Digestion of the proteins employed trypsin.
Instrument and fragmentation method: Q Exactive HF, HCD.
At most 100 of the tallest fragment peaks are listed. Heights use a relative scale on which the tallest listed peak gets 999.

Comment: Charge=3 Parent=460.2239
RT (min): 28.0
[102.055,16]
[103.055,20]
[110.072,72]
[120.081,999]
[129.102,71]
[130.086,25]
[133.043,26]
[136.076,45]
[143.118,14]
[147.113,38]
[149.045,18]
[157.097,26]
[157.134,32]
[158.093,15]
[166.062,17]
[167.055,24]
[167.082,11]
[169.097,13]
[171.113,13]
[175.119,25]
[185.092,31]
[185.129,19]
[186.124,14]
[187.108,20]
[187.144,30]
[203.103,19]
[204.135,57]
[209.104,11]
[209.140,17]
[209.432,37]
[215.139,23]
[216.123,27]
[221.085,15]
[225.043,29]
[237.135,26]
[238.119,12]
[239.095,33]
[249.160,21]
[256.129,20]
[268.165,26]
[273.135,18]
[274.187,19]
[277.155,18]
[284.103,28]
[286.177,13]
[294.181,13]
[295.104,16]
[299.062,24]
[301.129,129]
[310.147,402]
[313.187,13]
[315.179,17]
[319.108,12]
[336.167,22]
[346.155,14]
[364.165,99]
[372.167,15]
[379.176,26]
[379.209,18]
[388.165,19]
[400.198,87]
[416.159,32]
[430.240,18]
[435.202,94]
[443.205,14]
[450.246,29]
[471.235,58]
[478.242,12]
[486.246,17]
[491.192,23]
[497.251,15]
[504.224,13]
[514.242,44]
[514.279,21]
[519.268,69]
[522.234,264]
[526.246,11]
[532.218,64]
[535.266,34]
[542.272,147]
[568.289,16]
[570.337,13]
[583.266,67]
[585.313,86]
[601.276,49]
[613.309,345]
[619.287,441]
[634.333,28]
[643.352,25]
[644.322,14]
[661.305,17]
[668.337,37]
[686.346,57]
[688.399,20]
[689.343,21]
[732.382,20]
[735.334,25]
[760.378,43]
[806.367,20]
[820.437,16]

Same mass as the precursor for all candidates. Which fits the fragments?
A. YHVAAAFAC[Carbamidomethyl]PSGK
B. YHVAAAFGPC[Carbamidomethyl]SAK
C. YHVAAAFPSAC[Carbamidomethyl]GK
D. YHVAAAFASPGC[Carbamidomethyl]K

C, YHVAAAFPSAC[Carbamidomethyl]GK.

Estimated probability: 99%
Annotated peaks:
Imm-F	120.08
y6	619.29
y6 2+	310.15
b6	613.31
y5	522.23
b5	542.27
b2	301.13
y3	364.17
y4	435.20
b3	400.20
a6	585.31
Imm-H	110.07
y1-H2O	129.10
b4	471.24
y2	204.14
y6-H2O	601.28
Imm-Y	136.08
b7	760.38
y1	147.11
int. PSAC[Carbamidomethyl]	416.16
int. PS	185.09
int. PS-CO	157.10
Imm-C(cam)	133.04
int. HV	237.14
y1-NH3	130.09
a5	514.28
y2-NH3	187.11
int. PSA	256.13
a7	732.38
int. HVAA	379.21
a2	273.14
int. HV-CO	209.14
y2-H2O	186.12
y3-H2O	346.16
int. VA-CO	143.12
int. VAAA	313.19
y5-H2O	504.22
int. VA	171.11
int. PSA-H2O	238.12
int. SAC[Carbamidomethyl]	319.11
int. PS-H2O	167.08